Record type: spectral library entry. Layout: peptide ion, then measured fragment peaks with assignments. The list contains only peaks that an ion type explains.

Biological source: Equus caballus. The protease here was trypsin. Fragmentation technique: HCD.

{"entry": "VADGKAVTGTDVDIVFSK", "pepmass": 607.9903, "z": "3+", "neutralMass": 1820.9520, "productMz": [143.1178,381.2131,171.1126,708.3954,234.1445,147.1127,480.2820,201.1232,186.1232,372.1874,593.3678,542.2916,328.1870,229.1183,471.2559,1181.6005,807.4623,443.2152,641.3643,922.4873,216.1339,173.1286,301.1513,159.0768,330.1267,1015.5074,1080.5505,286.1369,524.2842,514.2962,363.2025,799.4244,141.0659,1280.6722,742.4006], "height": [1.00,0.72,0.58,0.58,0.53,0.47,0.41,0.34,0.33,0.32,0.29,0.29,0.28,0.28,0.23,0.21,0.21,0.19,0.19,0.18,0.18,0.16,0.16,0.15,0.15,0.15,0.13,0.13,0.12,0.11,0.10,0.10,0.10,0.10,0.10], "ion": ["a2","y3","b2","y6","y2","y1","y4","int VT","int GK","int ADGK","y5","b6","int VDI","int DI","b5","y11","y7","int DVDI","b7","y8","y2-18","int VT-28","int DGK","int TG","int DVD","b11","y10","b3","b6-18","a6","y3-18","b9","int TG-18","y12","b8"]}
Assignment confidence: 99%

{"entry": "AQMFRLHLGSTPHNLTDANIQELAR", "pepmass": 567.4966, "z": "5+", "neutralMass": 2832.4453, "productMz": [175.1189,488.2839,616.3402,599.3138,359.2388,531.2677,640.6556,246.1553,530.9357,200.1032,884.4551,702.3490,795.9051,442.7308,158.0922,960.4813,729.3944,499.2705], "height": [1.00,0.82,0.72,0.39,0.38,0.30,0.28,0.27,0.26,0.26,0.25,0.23,0.20,0.20,0.19,0.18,0.16,0.10], "ion": ["y1","y4","y5","y5-17","y3","b14(3+) iso1","b17(3+)","y2","b14(3+)","b2","b7","b19(3+)","b14(2+)","b7(2+)","y1-17","b17(2+)","b6-18","b8(2+)"]}
Assignment confidence: 99%

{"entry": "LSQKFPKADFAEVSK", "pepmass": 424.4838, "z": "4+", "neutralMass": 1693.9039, "productMz": [234.1449,147.1129,444.2468,333.2139,216.1341,559.2878,201.1236,183.1130,462.2561,216.0987,226.1551,173.1286,604.3452,412.2194,491.2620,630.3228,235.1085,201.0874,586.3365,533.2914,311.1712,344.1945,187.1078,173.0923,217.1182,257.1619,334.1400,297.1922,373.2245,508.2823,159.1131,404.2306,457.2779,263.1019,219.1123], "height": [1.00,0.45,0.31,0.31,0.30,0.28,0.28,0.26,0.22,0.19,0.18,0.18,0.14,0.14,0.14,0.11,0.09,0.08,0.08,0.07,0.07,0.07,0.06,0.06,0.05,0.05,0.05,0.05,0.05,0.05,0.04,0.04,0.04,0.04,0.04], "ion": ["y2","y1","y4-18","y3","y2-18","int PKADF","b2","b2-18","y4","int SQ","int PK","a2","b5","int PKAD","int SQKF","int PKADFA","int DF-28","int AE","b5-18","y5","b3-18","int SQK","int VS","int AE-28","y2-17","int QK","int ADF","int PKA","int KFP","b9(2+)","int VS-28","int QKF","b4","int DF","int FA"]}
Assignment confidence: 99%